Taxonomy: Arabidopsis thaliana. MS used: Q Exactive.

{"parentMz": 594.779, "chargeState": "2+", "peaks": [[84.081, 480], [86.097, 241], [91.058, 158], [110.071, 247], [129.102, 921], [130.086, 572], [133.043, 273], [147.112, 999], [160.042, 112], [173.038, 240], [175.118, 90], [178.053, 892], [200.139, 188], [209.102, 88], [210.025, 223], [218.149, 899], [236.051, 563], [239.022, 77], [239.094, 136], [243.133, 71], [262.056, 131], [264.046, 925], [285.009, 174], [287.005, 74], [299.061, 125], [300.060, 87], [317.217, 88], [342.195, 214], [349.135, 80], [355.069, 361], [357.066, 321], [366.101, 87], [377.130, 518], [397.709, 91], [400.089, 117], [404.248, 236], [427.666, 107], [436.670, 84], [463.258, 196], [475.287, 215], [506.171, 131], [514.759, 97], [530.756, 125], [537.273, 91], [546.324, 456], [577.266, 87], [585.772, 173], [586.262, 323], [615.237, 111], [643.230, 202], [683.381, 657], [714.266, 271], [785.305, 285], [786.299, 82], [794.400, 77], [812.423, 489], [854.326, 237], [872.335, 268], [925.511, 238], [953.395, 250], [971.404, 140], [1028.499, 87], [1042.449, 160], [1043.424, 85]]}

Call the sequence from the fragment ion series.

Precursor neutral mass is 1187.543 Da (m/z 594.779, charge state 2+).

The y-ion series, read from the C-terminus, with a start of 19.018 (water plus a proton):
y1 147.112: +128.094 = K
y2 218.149: +71.037 = A
y3 317.217: +99.068 = V
y4 404.248: +87.031 = S
y5 475.287: +71.039 = A
y6 546.324: +71.037 = A
y7 683.381: +137.057 = H
y8 812.423: +129.042 = E
y9 925.511: +113.088 = L/I
Delta (MH+ - last y): 263.04 = a gap that this step does not resolve

The b ladder begins at 1.007 (a proton) and is read from the N-terminus:
b? 264.046: +263.039 = a gap that this step does not resolve
b? 377.130: +113.084 = L/I
b? 506.171: +129.041 = E
b? 643.230: +137.059 = H
b? 714.266: +71.036 = A
b? 785.305: +71.039 = A
b? 872.335: +87.030 = S
b? 971.404: +99.069 = V
b? 1042.449: +71.045 = A
From the last b ion up to MH+ less water: 128.09 = K

From these steps alone: <263.039>LEHAASVAK. Each L may be isoleucine.

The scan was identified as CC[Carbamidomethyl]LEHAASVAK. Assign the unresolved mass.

Gap 263.039 -> CC[Carbamidomethyl] (263.040)
Calculated mass 1187.543 Da; observed 1187.543 Da.

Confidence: 99%
Explained peaks: 84.081 -> Imm-K-NH3, 86.097 -> Imm-L/I, 110.071 -> Imm-H, 129.102 -> y1-H2O, 130.086 -> y1-NH3, 133.043 -> Imm-C(cam), 147.112 -> y1, 200.139 -> y2-H2O, 209.102 -> int. HA, 218.149 -> y2, 236.051 -> a2, 243.133 -> int. LE, 264.046 -> b2, 317.217 -> y3, 342.195 -> y7²⁺, 349.135 -> a3, 377.130 -> b3, 397.709 -> y8-H2O²⁺, 404.248 -> y4, 427.666 -> b8-H2O²⁺, 436.670 -> b8²⁺, 463.258 -> y9²⁺, 475.287 -> y5, 506.171 -> b4, 546.324 -> y6, 585.772 -> precursor-H2O²⁺, 586.262 -> precursor-NH3²⁺, 615.237 -> a5, 643.230 -> b5, 683.381 -> y7, 714.266 -> b6, 785.305 -> b7, 786.299 -> b7 isotope, 812.423 -> y8, 854.326 -> b8-H2O, 872.335 -> b8, 925.511 -> y9, 953.395 -> b9-H2O, 971.404 -> b9, 1042.449 -> b10